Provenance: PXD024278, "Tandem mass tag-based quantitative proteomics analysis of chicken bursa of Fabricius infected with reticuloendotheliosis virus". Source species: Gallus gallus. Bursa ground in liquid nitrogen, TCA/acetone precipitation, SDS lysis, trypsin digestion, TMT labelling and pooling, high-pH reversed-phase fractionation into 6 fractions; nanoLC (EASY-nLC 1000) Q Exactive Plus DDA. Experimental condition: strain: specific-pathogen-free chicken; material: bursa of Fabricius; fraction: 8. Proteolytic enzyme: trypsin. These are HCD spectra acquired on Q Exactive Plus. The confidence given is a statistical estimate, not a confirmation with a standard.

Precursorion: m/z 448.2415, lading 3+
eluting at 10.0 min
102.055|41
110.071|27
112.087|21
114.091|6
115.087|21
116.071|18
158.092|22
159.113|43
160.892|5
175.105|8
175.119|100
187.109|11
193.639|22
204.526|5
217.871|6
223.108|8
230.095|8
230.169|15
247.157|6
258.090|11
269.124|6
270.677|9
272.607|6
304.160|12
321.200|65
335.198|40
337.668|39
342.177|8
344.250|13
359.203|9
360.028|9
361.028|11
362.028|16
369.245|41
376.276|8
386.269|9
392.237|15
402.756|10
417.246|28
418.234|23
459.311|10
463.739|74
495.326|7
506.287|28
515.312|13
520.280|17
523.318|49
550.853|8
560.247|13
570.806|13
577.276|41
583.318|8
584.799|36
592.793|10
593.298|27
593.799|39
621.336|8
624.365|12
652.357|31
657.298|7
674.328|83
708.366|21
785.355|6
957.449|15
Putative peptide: [TMT6plex]-RPGEPC[Carbamidomethyl]LER [almost certain]
PTMs: a TMT 6/10/11-plex tag on the N-terminus and carbamidomethylation on C6; Formula: C53[13C]4H96N17[15N]O17S; Calculated mass: 1341.7026 Da; Precursor error: +0.0 ppm; Explained intensity: 55%; Source protein: FH2 domain-containing protein (LOC419333, A0A8V0YTC8); Protein positions: 191-199; Protein's organism: Gallus gallus; Precursor neutral mass: 1341.703 Da
Explained peaks:
| m/z | ion |
|---|---|
| 175.12 | y1+ |
| 674.33 | y5+ |
| 463.74 | b6++ |
| 523.32 | b3-NH3+ |
| 102.06 | immonium E |
| 577.28 | y4+ |
| 335.20 | b4++ |
| 337.67 | y5++ |
| 584.80 | b8++ |
| 652.36 | b4-NH3+ |
| 417.25 | y3+ |
| 158.09 | y1-NH3+ |
| 193.64 | b1++ |
| 112.09 | immonium R-NH3 |
| 520.28 | b7++ |
| 230.17 | intact tag |
| 957.45 | y8+ |
| 560.25 | y4-NH3+ |
| 304.16 | y2+ |
| 258.09 | int. PC[Carbamidomethyl] |
| 386.27 | b1+ |
| 270.68 | b3++ |
| 230.10 | int. PC[Carbamidomethyl]-CO |
| 657.30 | y5-NH3+ |
| 785.36 | y6-H2O+ |